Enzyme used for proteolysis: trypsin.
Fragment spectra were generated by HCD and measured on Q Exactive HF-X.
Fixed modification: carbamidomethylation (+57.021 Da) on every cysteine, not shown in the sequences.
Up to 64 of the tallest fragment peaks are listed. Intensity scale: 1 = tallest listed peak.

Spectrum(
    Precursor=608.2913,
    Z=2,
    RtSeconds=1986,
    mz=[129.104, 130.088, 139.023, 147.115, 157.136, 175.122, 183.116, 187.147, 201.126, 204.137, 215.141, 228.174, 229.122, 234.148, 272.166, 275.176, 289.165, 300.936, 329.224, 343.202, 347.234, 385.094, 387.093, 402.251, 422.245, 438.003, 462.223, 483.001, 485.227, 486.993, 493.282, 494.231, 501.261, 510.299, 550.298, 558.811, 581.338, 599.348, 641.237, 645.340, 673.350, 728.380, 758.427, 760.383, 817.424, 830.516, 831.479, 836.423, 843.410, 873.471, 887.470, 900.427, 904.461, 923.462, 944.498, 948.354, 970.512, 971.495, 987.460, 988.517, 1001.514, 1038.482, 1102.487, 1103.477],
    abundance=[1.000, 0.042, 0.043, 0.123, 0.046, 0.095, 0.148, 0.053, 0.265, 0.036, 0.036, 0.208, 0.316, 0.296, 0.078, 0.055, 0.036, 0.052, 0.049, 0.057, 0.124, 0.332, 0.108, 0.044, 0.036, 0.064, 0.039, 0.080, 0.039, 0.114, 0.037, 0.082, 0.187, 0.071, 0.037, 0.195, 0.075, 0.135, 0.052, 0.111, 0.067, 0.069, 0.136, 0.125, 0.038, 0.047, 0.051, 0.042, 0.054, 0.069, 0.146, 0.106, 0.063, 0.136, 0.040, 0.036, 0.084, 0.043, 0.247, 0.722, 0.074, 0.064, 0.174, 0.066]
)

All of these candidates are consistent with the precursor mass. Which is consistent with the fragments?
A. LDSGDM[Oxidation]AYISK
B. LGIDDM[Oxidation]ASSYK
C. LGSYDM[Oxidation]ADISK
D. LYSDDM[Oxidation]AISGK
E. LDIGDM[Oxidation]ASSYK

Answer: A
Per candidate, the matched b and y ions number 10 for A, 2 for B, 4 for C, 3 for D and 5 for E.

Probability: 0.99
Fragment matches:
129.104	y1-H2O
130.088	y1-NH3
147.115	y1
201.126	a2
229.122	b2
234.148	y2
329.224	y3-H2O
347.234	y3
485.227	y9-H2O++
494.231	y9++
510.299	y4
581.338	y5
728.380	y6
836.423	y8-CH4SO
843.410	y7
900.427	y8
923.462	y9-CH4SO
987.460	y9
1038.482	y10-CH4SO
1102.487	y10
Further peaks fit a co-eluting peptide: VKTELNELNR (2+, m/z 608.35): y1 175.122, b2 228.174, y2 289.165, y3 402.251, y5 645.340, y6 758.427, y7 887.470, y8 988.517